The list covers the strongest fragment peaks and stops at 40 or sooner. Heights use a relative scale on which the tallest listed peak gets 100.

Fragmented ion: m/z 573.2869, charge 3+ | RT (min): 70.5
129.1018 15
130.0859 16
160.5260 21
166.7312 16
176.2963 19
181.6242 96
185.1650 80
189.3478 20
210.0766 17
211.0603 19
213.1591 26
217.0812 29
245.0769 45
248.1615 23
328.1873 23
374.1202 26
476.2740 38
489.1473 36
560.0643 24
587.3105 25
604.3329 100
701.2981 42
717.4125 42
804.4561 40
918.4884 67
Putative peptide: VLDEEDVNSIQEVTK
Confidence: 99%
Molecular formula: C72H120N18O30; Error: -1.7 ppm; Share of listed intensity explained: 74%; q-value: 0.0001; Precursor neutral mass: 1716.839 Da; Specificity: one end was not made by the enzyme; Order taken from the database: V1-L2, E4-D6, E12-V13, T14-K15
Explained peaks: 248.16 y2, 476.27 y4, 604.33 y5, 717.41 y6, 804.46 y7, 918.49 y8, 213.16 b2, 328.19 b3, 701.30 b6, 129.10 y1-H2O, 130.09 y1-NH3, 587.31 y5-NH3, 185.17 a2, 217.08 internal DE-CO, 245.08 internal DE, 374.12 internal DEE, 489.15 internal DEED

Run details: Sample species: Arabidopsis thaliana. The digesting enzyme was trypsin. Spectra were acquired by HCD fragmentation; the instrument was Orbitrap Fusion.